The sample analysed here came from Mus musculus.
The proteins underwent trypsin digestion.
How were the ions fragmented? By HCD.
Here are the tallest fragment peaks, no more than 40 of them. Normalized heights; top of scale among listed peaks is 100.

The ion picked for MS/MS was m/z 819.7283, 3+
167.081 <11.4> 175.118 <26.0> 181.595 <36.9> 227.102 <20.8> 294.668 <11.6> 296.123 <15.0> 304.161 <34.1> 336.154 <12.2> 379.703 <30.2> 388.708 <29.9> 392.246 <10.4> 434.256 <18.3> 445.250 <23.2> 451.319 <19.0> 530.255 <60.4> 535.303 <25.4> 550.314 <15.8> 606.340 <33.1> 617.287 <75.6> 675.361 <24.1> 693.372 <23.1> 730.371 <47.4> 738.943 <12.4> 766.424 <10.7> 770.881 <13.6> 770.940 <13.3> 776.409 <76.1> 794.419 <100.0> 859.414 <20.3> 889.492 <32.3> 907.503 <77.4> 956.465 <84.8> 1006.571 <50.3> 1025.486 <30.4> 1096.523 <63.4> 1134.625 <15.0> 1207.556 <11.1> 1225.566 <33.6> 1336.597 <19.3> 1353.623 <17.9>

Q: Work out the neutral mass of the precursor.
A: Neutral mass: 2456.163 Da; formula: (m/z − 1.00728) × 3.

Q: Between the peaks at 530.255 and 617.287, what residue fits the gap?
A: The match is serine (S): gap 87.032, residue mass 87.032.

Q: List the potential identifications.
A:
1. [+304.2071]-ETASTLVQEAS[+79.9663]PELSPEER: 0.99

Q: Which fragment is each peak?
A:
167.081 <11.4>[unassigned] 175.118 <26.0>[y(1)] 181.595 <36.9>[unassigned] 227.102 <20.8>[internal PE] 294.668 <11.6>[unassigned] 296.123 <15.0>[unassigned] 304.161 <34.1>[y(2)] 336.154 <12.2>[unassigned] 379.703 <30.2>[unassigned] 388.708 <29.9>[unassigned] 392.246 <10.4>[unassigned] 434.256 <18.3>[b(1)] 445.250 <23.2>[unassigned] 451.319 <19.0>[unassigned] 530.255 <60.4>[y(4)] 535.303 <25.4>[b(2)] 550.314 <15.8>[unassigned] 606.340 <33.1>[b(3)] 617.287 <75.6>[y(5)] 675.361 <24.1>[b(4)-H2O] 693.372 <23.1>[b(4)] 730.371 <47.4>[y(6)] 738.943 <12.4>[unassigned] 766.424 <10.7>[a(5)] 770.881 <13.6>[unassigned] 770.940 <13.3>[unassigned] 776.409 <76.1>[b(5)-H2O] 794.419 <100.0>[b(5)] 859.414 <20.3>[y(7)] 889.492 <32.3>[b(6)-H2O] 907.503 <77.4>[b(6)] 956.465 <84.8>[y(8)] 1006.571 <50.3>[b(7)] 1025.486 <30.4>[y(9)-H3PO4] 1096.523 <63.4>[y(10)-H3PO4] 1134.625 <15.0>[b(8)] 1207.556 <11.1>[unassigned] 1225.566 <33.6>[y(11)-H3PO4] 1336.597 <19.3>[unassigned] 1353.623 <17.9>[y(12)-H3PO4]

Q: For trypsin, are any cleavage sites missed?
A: No missed cleavages.

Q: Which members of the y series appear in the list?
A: y1, y2, y4, y5, y6, y7 and y8.